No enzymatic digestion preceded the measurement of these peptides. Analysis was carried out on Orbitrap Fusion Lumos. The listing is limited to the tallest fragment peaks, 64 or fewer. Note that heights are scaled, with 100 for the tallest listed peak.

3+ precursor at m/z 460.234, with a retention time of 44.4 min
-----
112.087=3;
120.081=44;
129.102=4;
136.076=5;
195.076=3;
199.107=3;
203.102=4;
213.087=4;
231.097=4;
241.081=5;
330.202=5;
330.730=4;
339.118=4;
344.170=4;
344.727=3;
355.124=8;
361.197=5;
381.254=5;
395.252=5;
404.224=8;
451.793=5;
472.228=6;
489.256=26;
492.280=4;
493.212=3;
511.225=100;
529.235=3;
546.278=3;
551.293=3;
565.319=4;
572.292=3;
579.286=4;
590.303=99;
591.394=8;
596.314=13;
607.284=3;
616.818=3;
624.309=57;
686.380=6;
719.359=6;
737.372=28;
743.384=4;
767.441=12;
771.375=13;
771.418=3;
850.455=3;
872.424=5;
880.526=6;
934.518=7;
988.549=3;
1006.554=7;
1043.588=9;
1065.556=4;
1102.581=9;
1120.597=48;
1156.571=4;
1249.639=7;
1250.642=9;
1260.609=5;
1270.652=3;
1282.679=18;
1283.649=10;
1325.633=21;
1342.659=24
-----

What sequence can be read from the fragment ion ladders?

In neutral form, the 3+ precursor at m/z 460.234 has a mass of 1377.680 Da.

The y series is read from the C-terminus and starts from water plus a proton (19.018):
y2 361.197: +342.179 = a gap that could be R + W
y3 489.256: +128.059 = Q
y4 590.303: +101.047 = T
y5 737.372: +147.069 = F
y6 850.455: +113.083 = L/I
y7 1006.554: +156.099 = R
y8 1120.597: +114.043 = N
y9 1249.639: +129.042 = E
Subtracting the last y ion from MH+: 129.05 = E

Combined: EENRLFTQ<342.179>. These steps give only the mass of each gap. Mass does not tell L from I, so L stands for either.

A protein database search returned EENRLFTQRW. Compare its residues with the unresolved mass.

RW weighs 342.180, for the gap of 342.179.
Total: 1377.679 Da calculated, 1377.680 Da from the precursor.

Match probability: 0.99
Peak identities:
b4-H2O	511.225
y4	590.303
b5-H2O	624.309
y8	1120.597
imm. F	120.081
y5	737.372
y3	489.256
b6-H2O	771.375
y8-H2O	1102.581
y9 13C	1250.642
b3-H2O	355.124
y9	1249.639
y7	1006.554
y5-H2O	719.359
y3-NH3	472.228
b7-H2O	872.424
y2	361.197
b2-H2O	241.081
a2	231.097
b9-NH3++	579.286
y2-NH3	344.170
b4	529.235
y4-H2O	572.292
y7-H2O	988.549
imm. R-NH3	112.087
y6	850.455